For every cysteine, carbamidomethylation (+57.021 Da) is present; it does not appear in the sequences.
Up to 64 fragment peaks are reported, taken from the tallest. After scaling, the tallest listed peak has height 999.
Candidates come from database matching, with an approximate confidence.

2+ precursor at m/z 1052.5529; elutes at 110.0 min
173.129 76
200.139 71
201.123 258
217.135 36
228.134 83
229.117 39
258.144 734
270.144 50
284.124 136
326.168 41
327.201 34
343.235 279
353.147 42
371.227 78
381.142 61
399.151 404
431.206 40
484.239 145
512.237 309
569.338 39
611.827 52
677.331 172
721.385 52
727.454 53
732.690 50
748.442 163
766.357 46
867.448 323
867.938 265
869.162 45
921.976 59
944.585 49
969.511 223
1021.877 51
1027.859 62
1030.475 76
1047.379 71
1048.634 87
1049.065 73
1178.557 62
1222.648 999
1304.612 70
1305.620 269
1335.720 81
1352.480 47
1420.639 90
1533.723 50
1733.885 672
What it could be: {"SLGIPGEDLPGVFTANEFLK": "90%"}
Molecular formula: C97H150N22O30
Precursor mass error: +1.2 ppm
Intensity explained: 65%
Bonds covered: 7 of 19
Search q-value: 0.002
Precursor neutral mass: 2103.091 Da
Stretches of unproven order: S1-L2, P5-D8, P10-V12, F13-T14, A15-K20
Fragment annotation: [(173.129, "a2"), (201.123, "b2"), (229.117, "DL internal"), (258.144, "b3"), (284.124, "PGE internal"), (326.168, "DLP internal"), (343.235, "a4"), (371.227, "b4"), (399.151, "PGED internal"), (512.237, "PGEDL internal"), (611.827, "y11^2+"), (721.385, "y6"), (867.448, "y16^2+"), (969.511, "y8"), (1222.648, "y11"), (1335.720, "y12"), (1733.885, "y16")]

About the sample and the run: Biological source: Giardia lamblia ATCC 50803. Sample conditions: material: trophozoite cells; medium: TYI-S-33; strain: WB-C6; genotype: parental, metronidazole sensitive. The proteins had been digested by trypsin. Instrument: Q Exactive Plus, HCD.